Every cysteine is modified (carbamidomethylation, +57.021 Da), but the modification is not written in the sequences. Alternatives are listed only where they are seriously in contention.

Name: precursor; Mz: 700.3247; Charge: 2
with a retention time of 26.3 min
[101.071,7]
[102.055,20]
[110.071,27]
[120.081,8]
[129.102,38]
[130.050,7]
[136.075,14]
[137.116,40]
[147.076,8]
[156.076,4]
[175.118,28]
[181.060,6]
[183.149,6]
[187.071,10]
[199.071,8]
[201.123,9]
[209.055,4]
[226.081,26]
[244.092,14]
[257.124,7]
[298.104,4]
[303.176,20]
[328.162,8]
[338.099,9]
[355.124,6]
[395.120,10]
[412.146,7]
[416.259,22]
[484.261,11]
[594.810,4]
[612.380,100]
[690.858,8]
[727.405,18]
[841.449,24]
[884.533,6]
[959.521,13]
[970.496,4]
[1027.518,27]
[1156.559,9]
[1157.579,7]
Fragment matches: 101.07 -> immonium Q, 102.06 -> a1, 175.12 -> y1, 187.07 -> internal EG, 226.08 -> b2-H2O, 244.09 -> b2, 303.18 -> y2, 355.12 -> b3-H2O, 412.15 -> b4-H2O, 416.26 -> y3, 612.38 -> y5, 727.41 -> y6, 841.45 -> y7, 970.50 -> y8, 1027.52 -> y9, 1156.56 -> y10
Peptide call: ENEGENDPVLQR (prob. 99%)
Mods: none
Chemical formula: C56H90N18O24
Explained intensity: 56%
Bonds covered: 9 of 11
Protein match: Microtubule-associated protein RP/EB family member 1 (MAPRE1, Q15691)
Residues: 230-241
Organism: Homo sapiens
Measured neutral mass: 1398.635 Da

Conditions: organism=Homo sapiens. The technique used to fragment the peptides was HCD.